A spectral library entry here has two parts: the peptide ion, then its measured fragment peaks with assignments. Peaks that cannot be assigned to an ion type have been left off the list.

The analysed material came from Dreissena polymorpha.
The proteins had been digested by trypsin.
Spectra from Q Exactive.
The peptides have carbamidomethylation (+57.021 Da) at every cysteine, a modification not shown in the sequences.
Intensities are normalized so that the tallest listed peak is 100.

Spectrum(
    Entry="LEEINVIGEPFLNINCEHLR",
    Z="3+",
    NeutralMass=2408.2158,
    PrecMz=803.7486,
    ions=[(1711.858, 11, "y14"), (1598.773, 41, "y13"), (1412.708, 100, "y11"), (1395.670, 11, "y11-17"), (1315.661, 15, "y10"), (1168.583, 55, "y9"), (1055.506, 97, "y8"), (1038.476, 12, "y8-17"), (941.459, 43, "y7"), (856.441, 14, "y14^2"), (828.376, 67, "y6"), (811.347, 6, "y6-17"), (762.377, 12, "y12-18^2"), (714.336, 16, "y5"), (706.860, 75, "y11^2"), (681.338, 11, "b6-17"), (584.798, 5, "y9^2"), (582.280, 6, "b5-17"), (554.302, 13, "y4"), (472.254, 15, "int PFLN"), (456.248, 10, "int EINV"), (425.260, 21, "y3"), (372.177, 59, "b3"), (358.212, 14, "int PFL"), (357.178, 19, "int EIN"), (354.169, 10, "b3-18"), (339.166, 20, "int EIN-18"), (327.204, 22, "int INV"), (300.156, 12, "int IGE"), (288.203, 14, "y2"), (259.093, 10, "int EE"), (245.129, 29, "int PF"), (243.134, 99, "b2"), (241.082, 5, "int EE-18"), (228.134, 26, "int IN"), (225.124, 11, "b2-18"), (217.134, 26, "int PF-28"), (215.139, 73, "a2"), (214.119, 26, "int NV"), (213.160, 10, "int VI"), (200.139, 10, "int IN-28"), (186.124, 22, "int NV-28"), (185.165, 18, "int VI-28"), (175.119, 41, "y1"), (171.113, 6, "int IG")]
)
Est. probability: 99%

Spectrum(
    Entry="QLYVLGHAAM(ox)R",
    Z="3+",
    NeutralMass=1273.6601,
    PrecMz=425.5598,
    ions=[(771.394, 2, "y7"), (707.391, 10, "y7-64"), (658.310, 7, "y6"), (656.376, 5, "b6-18"), (601.289, 2, "y5"), (537.294, 4, "y5-64"), (486.272, 5, "b4-18"), (464.229, 12, "y4"), (435.733, 2, "y8^2"), (403.733, 2, "y8-64^2"), (400.231, 19, "y4-64"), (393.191, 7, "y3"), (386.201, 10, "y7^2"), (354.200, 6, "y7-64^2"), (329.658, 7, "y6^2"), (329.192, 8, "y3-64"), (308.172, 2, "int LGH"), (301.149, 9, "y5^2"), (297.659, 8, "y6-64^2"), (269.150, 12, "y5-64^2"), (224.139, 9, "b2-18"), (214.155, 6, "a2"), (175.119, 38, "y1"), (158.093, 8, "y1-17"), (136.076, 100, "immonium Y"), (112.087, 6, "immonium R-17"), (110.072, 40, "immonium H"), (104.053, 9, "immonium M"), (101.071, 4, "a1")]
)
Est. probability: 99%

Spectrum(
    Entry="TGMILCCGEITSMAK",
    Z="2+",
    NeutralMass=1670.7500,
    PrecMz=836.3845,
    ions=[(1382.642, 11, "y12"), (1269.566, 75, "y11"), (1156.480, 75, "y10"), (996.443, 43, "y9"), (779.386, 4, "y7"), (676.312, 4, "b6"), (650.360, 20, "y6"), (537.269, 34, "y5"), (516.281, 4, "b5"), (507.132, 14, "int CCGE"), (460.184, 4, "int CGEI"), (436.221, 15, "y4"), (403.199, 22, "b4"), (375.206, 26, "a4"), (349.190, 11, "y3"), (347.100, 10, "int CGE"), (302.151, 5, "int GMI"), (290.117, 100, "b3"), (272.106, 4, "b3-18"), (262.120, 4, "a3"), (218.149, 12, "y2"), (201.124, 19, "y2-17"), (159.076, 19, "b2"), (147.112, 15, "y1"), (133.043, 14, "immonium C(cam)"), (130.086, 11, "y1-17"), (129.102, 57, "y1-18")]
)
Est. probability: 99%

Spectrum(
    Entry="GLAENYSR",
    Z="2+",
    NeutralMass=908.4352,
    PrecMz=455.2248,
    ions=[(739.337, 38, "y6"), (668.300, 20, "y5"), (650.287, 4, "y5-18"), (539.257, 30, "y4"), (522.229, 5, "y4-17"), (425.214, 5, "y3"), (408.186, 1, "y3-17"), (315.131, 4, "int AEN"), (262.150, 7, "y2"), (245.124, 4, "y2-17"), (244.094, 2, "int EN"), (242.149, 5, "b3"), (201.087, 9, "int AE"), (175.119, 15, "y1"), (173.092, 9, "int AE-28"), (171.113, 36, "b2"), (158.093, 3, "y1-17"), (143.118, 100, "a2"), (136.075, 6, "immonium Y"), (112.087, 1, "immonium R-17"), (102.055, 5, "immonium E"), (87.056, 1, "immonium N"), (86.097, 42, "immonium L/I"), (84.045, 3, "immonium E-18")]
)
Est. probability: 99%

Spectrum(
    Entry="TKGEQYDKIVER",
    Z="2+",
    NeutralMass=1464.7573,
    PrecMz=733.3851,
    ions=[(1236.616, 100, "y10"), (1050.563, 36, "y8"), (922.503, 33, "y7"), (822.361, 7, "b7"), (759.442, 11, "y6"), (724.378, 23, "prec-18^2"), (682.862, 29, "y11^2"), (644.408, 46, "y5"), (618.816, 60, "y10^2"), (516.311, 7, "y4"), (416.214, 9, "b4"), (403.232, 21, "y3"), (315.129, 7, "int GEQ"), (230.150, 20, "b2"), (175.118, 35, "y1"), (101.071, 6, "immonium Q")]
)
Est. probability: 99%